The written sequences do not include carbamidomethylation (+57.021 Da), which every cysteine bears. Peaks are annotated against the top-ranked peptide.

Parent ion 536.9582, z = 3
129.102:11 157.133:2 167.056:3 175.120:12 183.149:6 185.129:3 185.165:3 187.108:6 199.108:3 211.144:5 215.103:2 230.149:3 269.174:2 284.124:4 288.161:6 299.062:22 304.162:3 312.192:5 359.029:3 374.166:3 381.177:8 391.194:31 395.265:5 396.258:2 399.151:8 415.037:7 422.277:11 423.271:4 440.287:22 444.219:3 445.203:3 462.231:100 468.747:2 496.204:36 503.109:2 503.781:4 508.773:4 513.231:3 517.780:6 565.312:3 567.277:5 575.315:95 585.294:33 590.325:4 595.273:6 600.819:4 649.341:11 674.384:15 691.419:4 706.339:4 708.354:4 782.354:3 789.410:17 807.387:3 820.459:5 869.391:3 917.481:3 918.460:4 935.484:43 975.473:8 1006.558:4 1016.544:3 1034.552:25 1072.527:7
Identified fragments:
157.133  internal-IA-CO
175.120  y1
183.149  internal-PL-CO
185.129  internal-IA
187.108  internal-DV-CO
199.108  internal-TP
211.144  internal-PL
215.103  internal-DV
230.149  b2
269.174  b5(2+)
284.124  internal-PGE
288.161  y5(2+)
304.162  y2
312.192  internal-TPL
374.166  y3-NH3
381.177  internal-PPGE
391.194  y3
399.151  internal-PGED
422.277  b4-H2O
440.287  b4
444.219  y4-H2O
445.203  y4-NH3
462.231  y4
496.204  internal-PPGED
508.773  b10-H2O(2+)
517.780  b10(2+)
565.312  b11-H2O(2+)
575.315  y5
585.294  y11(2+)
595.273  internal-PPGEDV
674.384  y6
691.419  b7
789.410  y7
820.459  b8
917.481  b9-H2O
918.460  y8
935.484  b9
975.473  y9
1006.558  a10
1016.544  b10-H2O
1034.552  b10
1072.527  y10
Suggested sequence: KTPLPPGEDVIASER
Estimated probability: 99%
Other candidates: n/a
Chemical formula: C70H117N19O24 | Share of listed intensity explained: 84% | Cleavages seen: 12 of 14 | From protein: Trafficking protein particle complex subunit 11 (TRAPPC11, Q7Z392) | Measured neutral mass: 1607.853 Da | Residues the ladder does not order: K1-T2, P3-L4

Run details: The sample under study is from Homo sapiens. enzyme=trypsin. The experiment used HCD for fragmentation.